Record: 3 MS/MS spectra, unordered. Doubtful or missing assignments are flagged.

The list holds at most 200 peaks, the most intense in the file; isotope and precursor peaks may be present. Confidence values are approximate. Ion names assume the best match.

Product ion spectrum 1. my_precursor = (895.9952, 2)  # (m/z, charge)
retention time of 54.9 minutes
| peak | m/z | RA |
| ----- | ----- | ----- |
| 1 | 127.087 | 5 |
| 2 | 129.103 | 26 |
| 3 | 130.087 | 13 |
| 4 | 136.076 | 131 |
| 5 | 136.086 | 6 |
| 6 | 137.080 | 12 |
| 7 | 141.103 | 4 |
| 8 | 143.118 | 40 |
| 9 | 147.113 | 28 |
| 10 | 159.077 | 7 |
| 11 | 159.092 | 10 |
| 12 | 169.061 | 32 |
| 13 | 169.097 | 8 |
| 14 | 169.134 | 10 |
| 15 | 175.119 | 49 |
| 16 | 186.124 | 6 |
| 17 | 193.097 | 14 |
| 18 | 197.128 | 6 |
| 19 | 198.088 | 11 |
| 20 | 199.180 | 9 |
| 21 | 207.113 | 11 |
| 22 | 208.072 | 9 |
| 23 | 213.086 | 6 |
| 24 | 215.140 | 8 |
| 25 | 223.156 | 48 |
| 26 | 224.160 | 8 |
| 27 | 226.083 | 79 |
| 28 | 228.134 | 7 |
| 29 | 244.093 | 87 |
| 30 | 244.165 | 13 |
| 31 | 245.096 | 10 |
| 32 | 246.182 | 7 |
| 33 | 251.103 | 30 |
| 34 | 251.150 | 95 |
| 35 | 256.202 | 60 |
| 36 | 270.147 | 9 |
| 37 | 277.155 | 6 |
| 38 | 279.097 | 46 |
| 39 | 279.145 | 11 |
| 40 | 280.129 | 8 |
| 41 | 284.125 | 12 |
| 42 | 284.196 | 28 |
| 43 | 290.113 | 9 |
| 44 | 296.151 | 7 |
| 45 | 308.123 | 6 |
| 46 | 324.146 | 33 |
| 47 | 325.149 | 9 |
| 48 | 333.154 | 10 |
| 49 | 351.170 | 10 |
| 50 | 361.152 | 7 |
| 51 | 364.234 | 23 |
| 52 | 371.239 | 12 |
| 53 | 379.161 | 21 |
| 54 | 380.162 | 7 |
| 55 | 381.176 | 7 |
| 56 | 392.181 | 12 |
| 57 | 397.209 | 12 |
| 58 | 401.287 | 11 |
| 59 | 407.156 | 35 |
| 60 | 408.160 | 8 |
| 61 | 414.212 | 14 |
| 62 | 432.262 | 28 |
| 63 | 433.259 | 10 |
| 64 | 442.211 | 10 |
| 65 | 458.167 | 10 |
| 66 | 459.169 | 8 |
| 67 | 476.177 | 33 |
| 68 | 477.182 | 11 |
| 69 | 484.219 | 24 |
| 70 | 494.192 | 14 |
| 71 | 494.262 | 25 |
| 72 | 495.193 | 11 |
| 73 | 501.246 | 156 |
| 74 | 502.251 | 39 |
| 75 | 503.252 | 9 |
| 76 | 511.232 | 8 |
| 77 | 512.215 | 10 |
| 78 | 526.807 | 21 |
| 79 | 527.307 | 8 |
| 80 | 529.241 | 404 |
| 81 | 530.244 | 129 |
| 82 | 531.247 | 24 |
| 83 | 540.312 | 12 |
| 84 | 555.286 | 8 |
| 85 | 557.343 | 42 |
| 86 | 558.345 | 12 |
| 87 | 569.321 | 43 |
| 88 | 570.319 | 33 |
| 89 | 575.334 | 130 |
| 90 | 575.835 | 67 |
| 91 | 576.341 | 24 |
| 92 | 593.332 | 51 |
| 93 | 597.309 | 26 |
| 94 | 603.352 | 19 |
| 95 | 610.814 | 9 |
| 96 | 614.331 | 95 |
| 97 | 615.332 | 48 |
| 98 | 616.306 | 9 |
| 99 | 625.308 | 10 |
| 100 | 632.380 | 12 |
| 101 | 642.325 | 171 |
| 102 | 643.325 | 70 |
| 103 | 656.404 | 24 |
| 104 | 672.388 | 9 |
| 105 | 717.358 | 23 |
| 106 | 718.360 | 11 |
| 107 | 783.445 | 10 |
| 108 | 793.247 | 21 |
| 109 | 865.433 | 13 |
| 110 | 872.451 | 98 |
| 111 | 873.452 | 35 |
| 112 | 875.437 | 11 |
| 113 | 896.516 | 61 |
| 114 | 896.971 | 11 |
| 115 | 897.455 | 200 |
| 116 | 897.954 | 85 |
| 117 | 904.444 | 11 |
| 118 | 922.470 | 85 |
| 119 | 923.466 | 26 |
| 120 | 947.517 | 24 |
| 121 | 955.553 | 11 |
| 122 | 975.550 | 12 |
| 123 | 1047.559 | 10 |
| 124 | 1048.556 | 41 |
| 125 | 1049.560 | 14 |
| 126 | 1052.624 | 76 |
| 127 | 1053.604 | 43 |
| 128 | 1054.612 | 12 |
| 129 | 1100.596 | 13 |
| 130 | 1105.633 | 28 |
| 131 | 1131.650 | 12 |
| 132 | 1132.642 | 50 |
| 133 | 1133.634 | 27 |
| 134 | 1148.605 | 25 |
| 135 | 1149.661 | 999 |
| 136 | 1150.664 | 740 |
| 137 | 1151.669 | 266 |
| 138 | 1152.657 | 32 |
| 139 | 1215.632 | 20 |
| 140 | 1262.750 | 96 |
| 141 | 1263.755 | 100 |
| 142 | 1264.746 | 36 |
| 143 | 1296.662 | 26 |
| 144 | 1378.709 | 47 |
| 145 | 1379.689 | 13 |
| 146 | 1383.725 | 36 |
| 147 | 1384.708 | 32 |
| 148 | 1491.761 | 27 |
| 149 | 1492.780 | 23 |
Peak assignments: 175.119 -> y(1), 557.343 -> y(5), 656.404 -> y(6), 955.553 -> y(8), 526.807 -> y(9)^2, 1149.661 -> y(10), 575.334 -> y(10)^2, 1262.750 -> y(11), 279.097 -> b(2), 392.181 -> b(3), 529.241 -> b(4), 642.325 -> b(5), 371.239 -> y(3)-18, 540.312 -> y(5)-17, 1131.650 -> y(10)-18, 1132.642 -> y(10)-17, 511.232 -> b(4)-18, 251.103 -> a(2), 501.246 -> a(4), 614.331 -> a(5), 141.103 -> int PA-28, 169.097 -> int PA, 169.134 -> int VP-28, 197.128 -> int VP, 215.140 -> int TL, 223.156 -> int LH-28, 251.150 -> int LH, 270.147 -> int PAT, 277.155 -> int YL, 284.125 -> int PE[+57.0215], 364.234 -> int LHL, 381.176 -> int PPE[+57.0215], 397.209 -> int PE[+57.0215]I, 414.212 -> int YLH, 494.262 -> int LPPE[+57.0215], 593.332 -> int PPE[+57.0215]IV, 136.076 -> immonium Y, 137.080 -> immonium Y M+1, 224.160 -> int LH-28 M+1, 502.251 -> a(4) M+1, 503.252 -> a(4) M+2, 527.307 -> y(9)^2 M+1, 530.244 -> b(4) M+1, 531.247 -> b(4) M+2, 558.345 -> y(5) M+1, 575.835 -> y(10)^2 M+1, 576.341 -> y(10)^2 M+2, 615.332 -> a(5) M+1, 643.325 -> b(5) M+1, 1150.664 -> y(10) M+1, 1151.669 -> y(10) M+2, 1263.755 -> y(11) M+1
Proposed peptides:
1) DYLHLPPE[+57.0215]IVPATLR	0.75

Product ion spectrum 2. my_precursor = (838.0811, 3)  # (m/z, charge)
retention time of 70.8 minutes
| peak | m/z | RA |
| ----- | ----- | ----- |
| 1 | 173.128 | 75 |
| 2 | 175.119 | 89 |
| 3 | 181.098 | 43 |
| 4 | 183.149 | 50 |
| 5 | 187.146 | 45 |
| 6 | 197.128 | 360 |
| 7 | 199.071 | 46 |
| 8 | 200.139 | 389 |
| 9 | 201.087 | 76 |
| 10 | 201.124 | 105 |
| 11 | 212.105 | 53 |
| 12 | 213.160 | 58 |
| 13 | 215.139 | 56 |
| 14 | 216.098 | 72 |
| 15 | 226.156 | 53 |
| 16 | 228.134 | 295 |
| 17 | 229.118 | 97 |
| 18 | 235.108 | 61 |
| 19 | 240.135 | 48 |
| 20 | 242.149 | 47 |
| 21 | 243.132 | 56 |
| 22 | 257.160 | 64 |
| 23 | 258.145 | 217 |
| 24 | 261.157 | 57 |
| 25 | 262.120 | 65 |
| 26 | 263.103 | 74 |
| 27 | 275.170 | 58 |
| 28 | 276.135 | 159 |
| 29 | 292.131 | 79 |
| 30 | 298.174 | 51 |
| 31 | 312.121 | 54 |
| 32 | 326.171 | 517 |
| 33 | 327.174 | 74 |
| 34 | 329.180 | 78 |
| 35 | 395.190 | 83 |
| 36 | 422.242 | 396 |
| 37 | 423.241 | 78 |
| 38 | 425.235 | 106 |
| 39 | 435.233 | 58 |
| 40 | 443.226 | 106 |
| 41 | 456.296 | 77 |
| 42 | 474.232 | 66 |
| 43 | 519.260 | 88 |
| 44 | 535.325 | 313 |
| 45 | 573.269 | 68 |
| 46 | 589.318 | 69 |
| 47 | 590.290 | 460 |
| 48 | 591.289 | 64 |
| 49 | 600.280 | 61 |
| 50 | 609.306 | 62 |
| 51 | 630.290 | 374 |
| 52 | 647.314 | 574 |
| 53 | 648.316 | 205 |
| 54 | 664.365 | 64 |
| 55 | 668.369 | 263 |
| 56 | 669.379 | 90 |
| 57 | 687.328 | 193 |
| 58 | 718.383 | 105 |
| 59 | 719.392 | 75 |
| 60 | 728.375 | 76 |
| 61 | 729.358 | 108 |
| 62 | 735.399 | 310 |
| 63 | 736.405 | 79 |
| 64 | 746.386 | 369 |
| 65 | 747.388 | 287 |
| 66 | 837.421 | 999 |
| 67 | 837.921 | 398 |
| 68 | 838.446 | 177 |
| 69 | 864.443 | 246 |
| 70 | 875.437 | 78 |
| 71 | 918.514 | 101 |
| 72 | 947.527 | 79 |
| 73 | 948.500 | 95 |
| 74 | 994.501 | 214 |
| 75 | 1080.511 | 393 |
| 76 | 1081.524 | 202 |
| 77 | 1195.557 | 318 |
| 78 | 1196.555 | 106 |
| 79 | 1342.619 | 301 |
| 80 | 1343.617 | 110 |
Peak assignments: 275.170 -> y(2), 422.242 -> y(3), 535.325 -> y(4), 664.365 -> y(5), 735.399 -> y(6), 864.443 -> y(7), 1080.511 -> y(9), 1195.557 -> y(10), 1342.619 -> y(11), 228.134 -> b(2), 329.180 -> b(3), 443.226 -> b(4), 590.290 -> b(5), 647.314 -> b(6), 746.386 -> b(7), 257.160 -> y(2)-18, 258.145 -> y(2)-17, 718.383 -> y(6)-17, 573.269 -> b(5)-17, 630.290 -> b(6)-17, 728.375 -> b(7)-18, 729.358 -> b(7)-17, 200.139 -> a(2), 173.128 -> int VT-28, 197.128 -> int VP, 201.087 -> int EA, 201.124 -> int VT, 215.139 -> int EI-28, 216.098 -> int TN, 229.118 -> int VE, 235.108 -> int FD-28, 243.132 -> int EI, 261.157 -> int IF, 262.120 -> int NF, 263.103 -> int FD, 276.135 -> int FQ, 326.171 -> int PVE, 327.174 -> int PVE M+1, 423.241 -> y(3) M+1, 591.289 -> b(5) M+1, 648.316 -> b(6) M+1, 719.392 -> y(6)-17 M+1, 736.405 -> y(6) M+1, 747.388 -> b(7) M+1, 1081.524 -> y(9) M+1, 1196.555 -> y(10) M+1, 1343.617 -> y(11) M+1
Proposed peptides:
1) [+57.0215]-AVTNFGVPVEVFDSEEAEIFQK	0.65

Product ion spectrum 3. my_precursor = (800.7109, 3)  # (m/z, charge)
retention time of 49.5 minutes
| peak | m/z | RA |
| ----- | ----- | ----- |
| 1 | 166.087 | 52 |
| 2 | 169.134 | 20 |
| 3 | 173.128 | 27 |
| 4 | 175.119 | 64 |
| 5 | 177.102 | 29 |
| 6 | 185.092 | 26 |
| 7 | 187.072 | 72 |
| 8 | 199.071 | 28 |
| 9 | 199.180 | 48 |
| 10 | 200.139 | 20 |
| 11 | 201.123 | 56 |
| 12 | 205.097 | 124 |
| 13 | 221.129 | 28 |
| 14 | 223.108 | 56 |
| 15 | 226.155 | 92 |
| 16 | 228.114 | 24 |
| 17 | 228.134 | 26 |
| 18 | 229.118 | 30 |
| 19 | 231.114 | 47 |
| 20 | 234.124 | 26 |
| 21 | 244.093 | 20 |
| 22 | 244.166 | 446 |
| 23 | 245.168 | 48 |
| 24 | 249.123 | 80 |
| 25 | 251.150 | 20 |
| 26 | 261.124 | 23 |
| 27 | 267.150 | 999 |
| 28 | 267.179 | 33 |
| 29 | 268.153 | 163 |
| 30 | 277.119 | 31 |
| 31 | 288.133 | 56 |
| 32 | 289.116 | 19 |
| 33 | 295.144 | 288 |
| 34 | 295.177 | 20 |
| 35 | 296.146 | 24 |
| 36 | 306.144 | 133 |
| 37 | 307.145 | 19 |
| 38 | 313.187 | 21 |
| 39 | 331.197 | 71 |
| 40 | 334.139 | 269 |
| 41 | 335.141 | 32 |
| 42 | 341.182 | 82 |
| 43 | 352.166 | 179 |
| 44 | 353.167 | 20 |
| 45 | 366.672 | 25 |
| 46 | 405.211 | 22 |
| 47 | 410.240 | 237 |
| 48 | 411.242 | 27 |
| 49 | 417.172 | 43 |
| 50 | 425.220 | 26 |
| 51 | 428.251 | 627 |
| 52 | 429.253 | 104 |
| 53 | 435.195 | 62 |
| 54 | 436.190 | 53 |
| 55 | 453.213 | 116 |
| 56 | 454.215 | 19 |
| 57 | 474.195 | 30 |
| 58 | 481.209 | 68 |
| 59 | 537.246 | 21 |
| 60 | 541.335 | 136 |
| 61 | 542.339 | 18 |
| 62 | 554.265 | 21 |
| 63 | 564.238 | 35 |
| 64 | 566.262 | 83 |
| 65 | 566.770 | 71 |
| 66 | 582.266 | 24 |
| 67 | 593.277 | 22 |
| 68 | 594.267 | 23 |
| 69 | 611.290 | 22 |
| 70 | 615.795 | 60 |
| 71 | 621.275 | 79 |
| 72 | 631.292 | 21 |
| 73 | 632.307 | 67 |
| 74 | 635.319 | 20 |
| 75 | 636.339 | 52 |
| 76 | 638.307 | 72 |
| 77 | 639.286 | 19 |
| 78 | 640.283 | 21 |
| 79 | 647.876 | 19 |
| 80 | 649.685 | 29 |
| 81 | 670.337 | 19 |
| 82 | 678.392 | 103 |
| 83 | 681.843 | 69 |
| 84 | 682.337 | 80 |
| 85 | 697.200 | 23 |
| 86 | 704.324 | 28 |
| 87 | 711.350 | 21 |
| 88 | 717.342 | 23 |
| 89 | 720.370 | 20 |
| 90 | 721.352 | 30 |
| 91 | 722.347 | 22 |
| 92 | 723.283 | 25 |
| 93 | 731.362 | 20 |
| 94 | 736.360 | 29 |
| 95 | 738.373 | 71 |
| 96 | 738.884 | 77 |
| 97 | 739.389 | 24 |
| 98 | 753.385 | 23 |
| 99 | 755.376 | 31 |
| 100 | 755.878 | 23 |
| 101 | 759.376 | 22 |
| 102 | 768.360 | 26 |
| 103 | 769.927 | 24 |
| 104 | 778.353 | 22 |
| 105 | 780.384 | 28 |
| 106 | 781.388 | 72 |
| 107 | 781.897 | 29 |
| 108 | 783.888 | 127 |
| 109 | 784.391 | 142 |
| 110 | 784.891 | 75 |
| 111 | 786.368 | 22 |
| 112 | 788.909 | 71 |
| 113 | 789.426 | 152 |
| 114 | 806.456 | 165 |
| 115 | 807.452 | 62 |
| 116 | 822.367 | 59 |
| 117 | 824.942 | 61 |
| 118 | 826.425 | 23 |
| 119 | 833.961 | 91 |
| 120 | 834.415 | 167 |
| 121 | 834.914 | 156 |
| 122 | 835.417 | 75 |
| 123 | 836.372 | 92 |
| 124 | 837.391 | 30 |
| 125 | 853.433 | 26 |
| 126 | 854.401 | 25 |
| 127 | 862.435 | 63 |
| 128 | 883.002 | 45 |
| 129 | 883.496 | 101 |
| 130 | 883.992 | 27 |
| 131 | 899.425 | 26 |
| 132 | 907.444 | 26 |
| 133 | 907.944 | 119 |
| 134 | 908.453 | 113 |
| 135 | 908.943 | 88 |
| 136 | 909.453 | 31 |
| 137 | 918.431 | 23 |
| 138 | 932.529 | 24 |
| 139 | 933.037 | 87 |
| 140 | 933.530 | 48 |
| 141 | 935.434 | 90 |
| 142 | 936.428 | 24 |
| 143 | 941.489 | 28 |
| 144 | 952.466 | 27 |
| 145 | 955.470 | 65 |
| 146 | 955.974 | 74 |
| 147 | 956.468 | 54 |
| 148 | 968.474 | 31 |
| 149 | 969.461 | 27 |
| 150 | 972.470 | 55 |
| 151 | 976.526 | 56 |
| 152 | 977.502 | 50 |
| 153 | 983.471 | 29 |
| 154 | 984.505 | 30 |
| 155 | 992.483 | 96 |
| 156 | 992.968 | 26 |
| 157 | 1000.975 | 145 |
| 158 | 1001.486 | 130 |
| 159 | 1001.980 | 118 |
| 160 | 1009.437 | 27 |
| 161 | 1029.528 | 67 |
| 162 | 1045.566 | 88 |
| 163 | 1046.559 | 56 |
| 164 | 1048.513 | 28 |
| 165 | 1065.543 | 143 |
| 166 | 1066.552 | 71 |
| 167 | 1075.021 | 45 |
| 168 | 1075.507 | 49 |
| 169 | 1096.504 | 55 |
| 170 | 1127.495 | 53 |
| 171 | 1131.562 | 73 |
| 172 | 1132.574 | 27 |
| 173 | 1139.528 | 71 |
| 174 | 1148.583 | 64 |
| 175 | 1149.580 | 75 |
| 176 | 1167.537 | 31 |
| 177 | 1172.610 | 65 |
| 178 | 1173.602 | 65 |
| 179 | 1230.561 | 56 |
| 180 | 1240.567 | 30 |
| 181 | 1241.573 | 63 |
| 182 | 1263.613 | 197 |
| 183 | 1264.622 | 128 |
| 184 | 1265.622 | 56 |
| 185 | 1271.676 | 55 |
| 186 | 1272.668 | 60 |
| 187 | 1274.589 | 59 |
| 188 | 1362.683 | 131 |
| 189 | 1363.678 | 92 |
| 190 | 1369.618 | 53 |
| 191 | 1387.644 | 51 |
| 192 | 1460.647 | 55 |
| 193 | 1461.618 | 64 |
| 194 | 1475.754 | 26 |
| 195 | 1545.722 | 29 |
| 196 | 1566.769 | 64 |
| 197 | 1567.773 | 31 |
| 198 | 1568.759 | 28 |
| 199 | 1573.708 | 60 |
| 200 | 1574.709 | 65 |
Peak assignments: 244.166 -> y(2), 331.197 -> y(3), 428.251 -> y(4), 541.335 -> y(5), 678.392 -> y(6), 806.456 -> y(7), 1065.543 -> y(9), 295.144 -> b(2), 352.166 -> b(3), 481.209 -> b(4), 226.155 -> y(2)-18, 313.187 -> y(3)-18, 410.240 -> y(4)-18, 789.426 -> y(7)-17, 1048.513 -> y(9)-17, 267.150 -> a(2), 453.213 -> a(4), 288.133 -> int FTG-18, 306.144 -> int FTG, 334.139 -> int FGE, 405.211 -> int TGFV, 245.168 -> y(2) M+1, 268.153 -> a(2) M+1, 296.146 -> b(2) M+1, 307.145 -> int FTG M+1, 335.141 -> int FGE M+1, 353.167 -> b(3) M+1, 411.242 -> y(4)-18 M+1, 429.253 -> y(4) M+1, 454.215 -> a(4) M+1, 542.339 -> y(5) M+1, 1066.552 -> y(9) M+1
Proposed peptides:
1) FFGEFTGFVDM[+57.0215]C[+57.0215]VQHIPSPK	0.50
2) FFGEFTGFVD[+57.0215]MC[+57.0215]VQHIPSPK	0.10
3) [+57.0215]-FFGEFTGFVDMC[+57.0215]VQHIPSPK	0.05
Localization is not certain.

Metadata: The sample was sourced from Homo sapiens. Sample conditions: strain: HEK293T; material: cells; treatment: paclitaxel (mitotic arrest); time: mitosis; medium: DMEM with 10% fetal bovine serum; extract: anti-FLAG immunoprecipitation, in-gel digest. The sample was digested using trypsin. Acquisition details: instrument Q Exactive HF, fragmentation HCD.